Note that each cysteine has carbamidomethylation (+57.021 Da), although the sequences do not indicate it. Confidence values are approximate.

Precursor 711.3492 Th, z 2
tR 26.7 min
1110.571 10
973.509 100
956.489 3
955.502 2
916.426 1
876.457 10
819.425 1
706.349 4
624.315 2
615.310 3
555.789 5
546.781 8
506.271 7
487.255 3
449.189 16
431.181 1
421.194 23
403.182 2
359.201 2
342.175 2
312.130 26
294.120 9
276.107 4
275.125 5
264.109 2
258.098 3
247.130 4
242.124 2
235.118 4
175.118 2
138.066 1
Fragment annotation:
175.12 → y1
235.12 → internal HP
247.13 → internal HH-28
275.13 → internal HH
294.12 → b3-18
312.13 → b3
342.18 → y3-17
359.20 → y3
421.19 → a4
431.18 → b4-18
449.19 → b4
487.26 → y9(2+)
506.27 → y4
546.78 → y10-18(2+)
555.79 → y10(2+)
615.31 → y11-18(2+)
624.32 → y11(2+)
706.35 → y6
819.43 → y7
876.46 → y8
916.43 → b9
955.50 → y9-18
956.49 → y9-17
973.51 → y9
1110.57 → y10
Leading candidate: SSHHPGIAEFPSR
Reliability: confident
Mods: none
Formula: C62H92N20O19
Theoretical neutral mass: 1420.6848 Da
Explained intensity: 95%
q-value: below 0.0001
Protein match: Fibrinogen alpha chain (FGA, P02671)
Residues: 561-573
Species: Homo sapiens
Precursor neutral mass: 1420.684 Da
Order not shown by the fragments: A8-E9, P11-S12

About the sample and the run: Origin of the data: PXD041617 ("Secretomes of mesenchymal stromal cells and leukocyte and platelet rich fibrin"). Biological source: Homo sapiens. Conditions of this sample: material: L-PRF conditioned medium; extract: conditioned medium, 3 kDa ultrafiltration. For digestion, trypsin was used. Peptides were fragmented with HCD and the spectra were recorded on LTQ Orbitrap Elite.